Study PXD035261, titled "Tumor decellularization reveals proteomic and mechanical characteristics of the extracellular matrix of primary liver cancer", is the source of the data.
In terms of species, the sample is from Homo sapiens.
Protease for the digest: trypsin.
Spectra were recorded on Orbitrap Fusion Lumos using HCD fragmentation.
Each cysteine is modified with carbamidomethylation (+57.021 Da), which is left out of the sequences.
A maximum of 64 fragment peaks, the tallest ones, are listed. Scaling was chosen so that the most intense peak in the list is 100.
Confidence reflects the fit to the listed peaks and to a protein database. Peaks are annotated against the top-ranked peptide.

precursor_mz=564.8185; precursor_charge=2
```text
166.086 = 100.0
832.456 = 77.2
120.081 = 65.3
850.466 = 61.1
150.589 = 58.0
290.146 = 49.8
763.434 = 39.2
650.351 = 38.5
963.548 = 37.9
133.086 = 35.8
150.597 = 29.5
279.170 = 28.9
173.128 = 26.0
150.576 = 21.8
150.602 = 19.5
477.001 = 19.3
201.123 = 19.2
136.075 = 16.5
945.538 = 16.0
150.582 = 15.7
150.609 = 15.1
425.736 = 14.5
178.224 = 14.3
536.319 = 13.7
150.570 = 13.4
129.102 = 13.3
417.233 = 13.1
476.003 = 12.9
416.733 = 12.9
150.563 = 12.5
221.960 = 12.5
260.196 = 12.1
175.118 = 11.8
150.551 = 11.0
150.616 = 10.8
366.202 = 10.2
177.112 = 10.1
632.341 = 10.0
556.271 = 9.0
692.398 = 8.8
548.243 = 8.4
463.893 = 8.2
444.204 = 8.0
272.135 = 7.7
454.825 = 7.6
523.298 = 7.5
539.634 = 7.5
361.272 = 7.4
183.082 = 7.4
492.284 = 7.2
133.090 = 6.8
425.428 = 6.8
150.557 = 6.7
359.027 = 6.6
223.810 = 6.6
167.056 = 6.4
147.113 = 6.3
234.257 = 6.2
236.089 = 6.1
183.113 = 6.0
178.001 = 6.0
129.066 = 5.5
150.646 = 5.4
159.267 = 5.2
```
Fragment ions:
166.086 y1
279.170 y2
366.202 y3
492.284 b4
650.351 b6
763.434 b7
850.466 b8
425.736 b8^2+
963.548 b9
632.341 b6-18
832.456 b8-18
416.733 b8-18^2+
945.538 b9-18
173.128 SL-28 internal
183.113 SL-18 internal
201.123 SL internal
120.081 Imm-F
136.075 Imm-Y
417.233 b8-18^2+ 13C
Ranking:
* KSLYSAISLF, probability 99%
Elemental formula: C54H85N11O15; Backbone bonds with an ion: 5 of 9; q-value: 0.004; Protein: Asporin (ASPN, Q9BXN1); Species: Homo sapiens; Order not shown by the fragments: K1-Y4, S5-A6